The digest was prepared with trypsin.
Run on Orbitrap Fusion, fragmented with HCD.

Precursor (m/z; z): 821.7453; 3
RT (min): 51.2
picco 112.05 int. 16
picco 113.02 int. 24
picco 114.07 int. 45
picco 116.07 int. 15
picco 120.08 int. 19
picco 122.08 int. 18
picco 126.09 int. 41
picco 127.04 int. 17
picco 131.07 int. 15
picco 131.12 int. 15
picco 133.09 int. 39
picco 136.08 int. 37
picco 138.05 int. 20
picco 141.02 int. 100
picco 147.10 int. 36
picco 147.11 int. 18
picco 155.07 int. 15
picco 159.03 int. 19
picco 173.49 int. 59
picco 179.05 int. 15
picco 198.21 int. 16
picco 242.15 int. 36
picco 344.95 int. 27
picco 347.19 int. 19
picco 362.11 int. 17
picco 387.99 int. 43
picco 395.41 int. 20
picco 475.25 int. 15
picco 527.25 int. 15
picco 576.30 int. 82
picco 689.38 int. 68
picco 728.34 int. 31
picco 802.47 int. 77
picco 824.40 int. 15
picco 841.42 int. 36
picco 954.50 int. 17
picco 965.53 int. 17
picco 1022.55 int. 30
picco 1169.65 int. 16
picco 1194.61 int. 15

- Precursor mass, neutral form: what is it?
  Taking the proton mass 1.00728 off the m/z and then multiplying by 3 gives 2462.214 Da.

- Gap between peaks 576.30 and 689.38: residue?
  The residue matching the gap of 113.08 is leucine or isoleucine (L/I), residue mass 113.08.

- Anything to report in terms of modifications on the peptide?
  No modification to report.

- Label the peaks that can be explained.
  147.11 [y1], 347.19 [y3], 475.25 [y4], 576.30 [y5], 689.38 [y6], 802.47 [y7], 965.53 [y8], 1022.55 [y9], 242.15 [b2], 728.34 [b6], 841.42 [b7], 954.50 [b8], 824.40 [b7-NH3], 136.08 [imm Y]

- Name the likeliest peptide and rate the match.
  LQQGDWLIDSNGNGYLITQAEK - near certain

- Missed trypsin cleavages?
  No site was missed.

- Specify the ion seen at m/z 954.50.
  The ion observed at m/z 954.50 is b8. It represents the first 8 residues (LQQGDWLI), charge 1+.

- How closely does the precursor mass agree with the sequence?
  The m/z calculates to 821.7432, so the error is +2.6 ppm.

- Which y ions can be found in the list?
  y1, y3, y4, y5, y6, y7, y8 and y9.